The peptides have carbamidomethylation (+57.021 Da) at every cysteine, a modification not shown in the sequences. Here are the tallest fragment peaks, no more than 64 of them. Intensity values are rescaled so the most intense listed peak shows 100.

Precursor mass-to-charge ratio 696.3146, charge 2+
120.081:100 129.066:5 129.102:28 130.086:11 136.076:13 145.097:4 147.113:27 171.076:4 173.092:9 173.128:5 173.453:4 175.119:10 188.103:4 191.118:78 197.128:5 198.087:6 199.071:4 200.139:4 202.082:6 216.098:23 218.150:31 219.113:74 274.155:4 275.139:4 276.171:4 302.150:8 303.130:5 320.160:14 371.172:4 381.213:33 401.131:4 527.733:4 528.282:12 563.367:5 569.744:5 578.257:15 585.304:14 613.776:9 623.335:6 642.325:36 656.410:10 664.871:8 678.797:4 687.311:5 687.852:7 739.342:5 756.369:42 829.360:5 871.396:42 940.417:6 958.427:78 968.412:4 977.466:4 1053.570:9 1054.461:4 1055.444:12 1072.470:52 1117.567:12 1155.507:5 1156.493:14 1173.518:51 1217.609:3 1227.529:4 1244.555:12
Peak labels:
- 147.113: y1
- 218.150: y2
- 381.213: y3
- 528.282: y4
- 585.304: y5
- 642.325: y6
- 756.369: y7
- 871.396: y8
- 958.427: y9
- 1072.470: y10
- 1173.518: y11
- 1244.555: y12
- 219.113: b2
- 320.160: b3
- 129.102: y1-H2O
- 130.086: y1-NH3
- 200.139: y2-H2O
- 739.342: y7-NH3
- 940.417: y9-H2O
- 1054.461: y10-H2O
- 1055.444: y10-NH3
- 527.733: y10-H2O 2+
- 1155.507: y11-H2O
- 1156.493: y11-NH3
- 578.257: y11-H2O 2+
- 613.776: y12-H2O 2+
- 302.150: b3-H2O
- 191.118: a2
- 687.311: parent-H2O 2+
- 145.097: internal AT-CO
- 173.092: internal AT
- 188.103: internal TN-CO
- 198.087: internal TN-H2O
- 202.082: internal NS
- 216.098: internal TN
- 303.130: internal TNS
- 120.081: Imm-F
- 136.076: Imm-Y
Putative peptide: FATNSDNGGFYAK 99%
Modifications: none | Mass error: -0.5 ppm | Explained intensity: 86% | Bonds covered: 12 of 12 | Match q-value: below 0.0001 | Observed mass: 1390.615 Da | Stretches of unproven order: none

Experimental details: The study's record names Sulfurospirillum multivorans and Sulfurospirillum cavolei NBRC 109482. The sample: material: cells; extract: crude extract, short SDS gel cleanup. Proteins were cut into peptides with trypsin. Fragmentation by HCD; spectra measured on Orbitrap Fusion.